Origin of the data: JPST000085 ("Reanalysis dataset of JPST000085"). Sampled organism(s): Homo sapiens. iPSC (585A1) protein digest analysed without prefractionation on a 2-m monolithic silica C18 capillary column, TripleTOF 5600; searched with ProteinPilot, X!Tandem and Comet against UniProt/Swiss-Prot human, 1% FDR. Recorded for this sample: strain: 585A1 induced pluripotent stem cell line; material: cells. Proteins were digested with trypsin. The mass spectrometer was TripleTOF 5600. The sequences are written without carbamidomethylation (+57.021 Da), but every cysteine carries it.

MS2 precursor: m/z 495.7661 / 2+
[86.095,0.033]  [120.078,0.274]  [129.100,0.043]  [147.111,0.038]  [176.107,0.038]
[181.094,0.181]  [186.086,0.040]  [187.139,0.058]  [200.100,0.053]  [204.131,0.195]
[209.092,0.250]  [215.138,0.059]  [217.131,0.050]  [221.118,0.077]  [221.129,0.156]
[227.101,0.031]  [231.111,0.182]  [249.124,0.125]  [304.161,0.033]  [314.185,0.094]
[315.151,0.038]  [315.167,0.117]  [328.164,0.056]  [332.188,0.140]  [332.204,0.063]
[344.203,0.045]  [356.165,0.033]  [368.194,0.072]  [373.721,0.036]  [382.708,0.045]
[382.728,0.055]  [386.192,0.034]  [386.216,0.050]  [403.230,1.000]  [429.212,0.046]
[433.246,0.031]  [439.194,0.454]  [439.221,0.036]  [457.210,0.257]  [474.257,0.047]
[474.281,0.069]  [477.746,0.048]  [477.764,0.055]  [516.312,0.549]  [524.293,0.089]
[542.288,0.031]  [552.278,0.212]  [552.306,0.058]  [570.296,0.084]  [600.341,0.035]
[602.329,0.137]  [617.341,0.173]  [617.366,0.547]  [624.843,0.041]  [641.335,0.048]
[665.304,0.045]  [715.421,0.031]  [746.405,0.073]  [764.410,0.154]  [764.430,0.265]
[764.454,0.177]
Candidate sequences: {"EPFTIAQGK": "99%"}
Modified residues: none; Elemental formula: C45H71N11O14; Calculated monoisotopic mass: 989.5182 Da; Error: -0.6 ppm; Intensity explained: 62%; Bond coverage: 7 of 8; From protein: Protein DEK (DEK, P35659); Residues: 76-84; Neutral mass: 989.518 Da; Residues whose order the peaks leave open: E1-P2
Peak labels: 147.111 y1 | 204.131 y2 | 332.188 y3 | 403.230 y4 | 516.312 y5 | 617.366 y6 | 764.430 y7 | 227.101 b2 | 129.100 y1-H2O | 315.167 y3-NH3 | 600.341 y6-NH3 | 746.405 y7-H2O | 373.721 y7-H2O++ | 209.092 b2-H2O | 356.165 b3-H2O | 457.210 b4-H2O | 570.296 b5-H2O | 641.335 b6-H2O | 186.086 int. QG | 200.100 int. AQ | 215.138 int. TI | 221.129 int. FT-CO | 231.111 int. FT-H2O | 249.124 int. FT | 433.246 int. FTIA | 86.095 immonium L/I | 120.078 immonium F